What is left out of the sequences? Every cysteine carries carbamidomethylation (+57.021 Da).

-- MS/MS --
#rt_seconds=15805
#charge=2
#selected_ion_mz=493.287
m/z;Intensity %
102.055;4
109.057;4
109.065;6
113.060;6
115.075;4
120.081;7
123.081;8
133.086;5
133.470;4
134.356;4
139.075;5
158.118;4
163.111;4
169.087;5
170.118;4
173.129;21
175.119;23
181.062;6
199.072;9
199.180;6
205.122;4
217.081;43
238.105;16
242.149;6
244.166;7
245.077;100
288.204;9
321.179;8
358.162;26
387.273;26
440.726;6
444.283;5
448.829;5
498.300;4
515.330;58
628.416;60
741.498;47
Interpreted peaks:
175.119	y1
288.204	y2
387.273	y3
515.330	y4
628.416	y5
741.498	y6
245.077	b2
358.162	b3
498.300	y4-NH3
217.081	a2
242.149	int LQ
102.055	imm E
Possible peptides: {"DELLQVLR": "90%"}
PTMs: none
Formula: C43H76N12O14
Calculated monoisotopic mass: 984.5604 Da
Intensity explained: 71%
Stretches of unproven order: D1-E2

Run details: Organism of origin: Homo sapiens. Digestion of the proteins employed trypsin. Fragmentation technique: HCD.